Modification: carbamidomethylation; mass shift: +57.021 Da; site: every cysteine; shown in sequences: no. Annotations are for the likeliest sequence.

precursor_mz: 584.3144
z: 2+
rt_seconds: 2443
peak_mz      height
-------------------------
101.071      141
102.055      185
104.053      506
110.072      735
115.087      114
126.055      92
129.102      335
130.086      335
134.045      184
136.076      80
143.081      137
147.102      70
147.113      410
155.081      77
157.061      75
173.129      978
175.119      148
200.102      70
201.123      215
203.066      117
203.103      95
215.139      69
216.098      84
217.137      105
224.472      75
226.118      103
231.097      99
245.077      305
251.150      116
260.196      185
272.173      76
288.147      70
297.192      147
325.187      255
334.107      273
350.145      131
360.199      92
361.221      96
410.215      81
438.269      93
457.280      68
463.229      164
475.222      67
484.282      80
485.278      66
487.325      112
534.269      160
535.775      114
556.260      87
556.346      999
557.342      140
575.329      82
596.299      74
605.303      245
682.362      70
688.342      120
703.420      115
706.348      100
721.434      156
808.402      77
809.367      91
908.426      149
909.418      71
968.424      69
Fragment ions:
- 104.053: immonium M
- 110.072: immonium H
- 129.102: y1-H2O
- 130.086: y1-NH3
- 147.113: y1
- 203.066: b2
- 226.118: int(PAG)
- 260.196: y2
- 325.187: int(PAGV)
- 334.107: b3
- 361.221: y7++
- 438.269: int(PAGVI)
- 487.325: y5
- 721.434: y7
- 809.367: b8
- 908.426: b9
Matches:
* SDMIHPAGVIK, probability 0.99
Mods: none
Elemental formula: C51H86N14O15S
Theoretical neutral mass: 1166.6118 Da
Explained intensity: 36%
Bonds covered: 7 of 10
From protein: 5'-nucleotidase (CHLRE_03g180450v5, A0A2K3DXP6)

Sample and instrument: Species of origin: Chlamydomonas reinhardtii. Conditions of this sample: strain: 21gr (CC-1690, mt+); genotype: wild type; material: cilia. The digestion used trypsin. Spectra were recorded on Q Exactive HF using HCD fragmentation.